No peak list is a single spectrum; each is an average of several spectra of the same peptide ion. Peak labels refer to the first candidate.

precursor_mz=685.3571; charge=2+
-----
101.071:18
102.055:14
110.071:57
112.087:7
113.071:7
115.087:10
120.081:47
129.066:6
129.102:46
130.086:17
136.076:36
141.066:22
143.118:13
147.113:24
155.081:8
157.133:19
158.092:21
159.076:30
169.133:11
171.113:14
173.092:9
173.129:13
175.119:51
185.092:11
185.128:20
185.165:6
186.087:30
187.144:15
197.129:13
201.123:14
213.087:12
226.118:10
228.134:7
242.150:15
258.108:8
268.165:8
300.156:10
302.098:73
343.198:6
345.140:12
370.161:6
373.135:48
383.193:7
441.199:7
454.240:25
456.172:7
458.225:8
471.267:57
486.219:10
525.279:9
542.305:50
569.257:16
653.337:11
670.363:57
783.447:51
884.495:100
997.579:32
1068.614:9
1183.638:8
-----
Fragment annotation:
175.119  y1
471.267  y4
542.305  y5
670.363  y6
783.447  y7
884.495  y8
997.579  y9
1068.614  y10
1183.638  y11
302.098  b3
373.135  b4
486.219  b5
158.092  y1-NH3
454.240  y4-NH3
525.279  y5-NH3
653.337  y6-NH3
569.257  b6-H2O
159.076  a2
345.140  a4
458.225  a5
157.133  internal AL-CO
185.128  internal AL
242.150  internal LQ
258.108  internal ADA
300.156  internal DAL
343.198  internal TLQ
101.071  immonium Q
112.087  immonium R-NH3
Proposed peptide: N(+0.98)ADALTLQAPAQR, probability 0.99
Modified residues: deamidation on N1; Theoretical neutral mass: 1368.6997 Da; Cleavages seen: 9 of 12; From protein: Glucose-1-phosphatase (agp, P19926); Residues: 371-383; Stretches of unproven order: N1-A2, P10-Q12

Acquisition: The sample was sourced from Escherichia coli. Fragmentation = HCD.